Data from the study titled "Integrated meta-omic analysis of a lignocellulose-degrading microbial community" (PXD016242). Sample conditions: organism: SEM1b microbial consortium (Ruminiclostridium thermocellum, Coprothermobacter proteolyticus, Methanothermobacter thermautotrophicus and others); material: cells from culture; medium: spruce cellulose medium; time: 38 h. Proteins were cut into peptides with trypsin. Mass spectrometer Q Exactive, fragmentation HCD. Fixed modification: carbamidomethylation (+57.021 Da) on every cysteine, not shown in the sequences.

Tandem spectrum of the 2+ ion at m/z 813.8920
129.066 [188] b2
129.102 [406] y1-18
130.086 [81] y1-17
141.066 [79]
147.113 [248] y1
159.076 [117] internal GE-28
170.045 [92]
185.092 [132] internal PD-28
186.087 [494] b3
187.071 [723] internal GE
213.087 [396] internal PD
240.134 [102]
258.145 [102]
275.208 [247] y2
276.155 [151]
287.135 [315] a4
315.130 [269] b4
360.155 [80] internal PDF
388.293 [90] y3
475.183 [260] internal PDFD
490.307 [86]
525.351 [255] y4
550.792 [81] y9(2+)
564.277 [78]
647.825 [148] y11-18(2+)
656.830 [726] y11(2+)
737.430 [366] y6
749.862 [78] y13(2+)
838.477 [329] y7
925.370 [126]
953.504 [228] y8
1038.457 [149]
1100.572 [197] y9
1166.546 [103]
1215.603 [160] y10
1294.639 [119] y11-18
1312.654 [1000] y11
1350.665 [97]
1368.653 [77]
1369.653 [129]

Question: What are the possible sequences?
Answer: {"GAGEPDFDTPDHIKK": "99%"}

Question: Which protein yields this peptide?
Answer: Aminotransferase (Cthe_0755, A3DDG1, Acetivibrio thermocellus), residues 36 to 50.

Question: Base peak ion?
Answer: m/z 1312.654 is due to y11, that is, the last 11 residues (PDFDTPDHIKK), charge 1+.

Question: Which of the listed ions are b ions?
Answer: b2, b3 and b4.